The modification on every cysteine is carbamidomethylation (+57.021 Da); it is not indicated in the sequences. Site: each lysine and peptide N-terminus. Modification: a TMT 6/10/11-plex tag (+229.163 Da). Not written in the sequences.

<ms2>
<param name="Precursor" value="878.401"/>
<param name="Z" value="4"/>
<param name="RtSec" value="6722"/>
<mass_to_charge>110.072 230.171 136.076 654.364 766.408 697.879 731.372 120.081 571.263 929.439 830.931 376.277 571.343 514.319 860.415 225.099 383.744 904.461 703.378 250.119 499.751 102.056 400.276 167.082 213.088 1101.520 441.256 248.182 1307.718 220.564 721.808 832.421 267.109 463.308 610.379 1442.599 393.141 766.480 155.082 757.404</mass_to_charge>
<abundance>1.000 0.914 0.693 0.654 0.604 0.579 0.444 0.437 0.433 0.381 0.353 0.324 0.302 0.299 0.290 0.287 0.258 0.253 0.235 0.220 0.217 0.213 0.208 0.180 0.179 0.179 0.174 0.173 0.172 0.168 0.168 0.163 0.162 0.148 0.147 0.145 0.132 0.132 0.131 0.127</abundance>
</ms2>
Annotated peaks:
| m/z | ion |
|---|---|
| 102.056 | imm E |
| 110.072 | imm H |
| 120.081 | imm F |
| 136.076 | imm Y |
| 213.088 | internal PD |
| 225.099 | internal HS |
| 230.171 | cleaved tag |
| 267.109 | internal EH |
| 376.277 | y1 |
| 383.744 | y4²⁺ |
| 400.276 | b2 |
| 441.256 | y5²⁺ |
| 463.308 | y2 |
| 514.319 | b3 |
| 571.343 | b4 |
| 610.379 | y3 |
| 654.364 | y9²⁺ |
| 697.879 | y10²⁺ |
| 703.378 | a5 |
| 731.372 | b5 |
| 757.404 | y11-H2O²⁺ |
| 766.408 | y11²⁺ |
| 766.480 | y4 |
| 830.931 | y12²⁺ |
| 832.421 | a6 |
| 860.415 | b6 |
| 904.461 | y13²⁺ |
| 929.439 | b7-H3PO4 |
| 1307.718 | y9 |
| 1442.599 | b12-H3PO4 |
Peptide: GLNGCES(+79.97)PDADDYFEHSPLSEDRFSK, firm
Modifications: phosphorylation on S7
Calculated mass: 3509.5488 Da
Bonds covered: 15 of 25
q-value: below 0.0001
From protein: Myocyte-specific enhancer factor 2A (Mef2a, Q60929)
Position in protein: 92-117

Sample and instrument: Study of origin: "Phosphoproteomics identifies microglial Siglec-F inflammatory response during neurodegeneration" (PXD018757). The sample was taken from Mus musculus. Sample details: method: TMT labelled, phosphopeptide enrichment, LC-MS/MS. Enzyme used for proteolysis: trypsin. Ion dissociation was performed by HCD.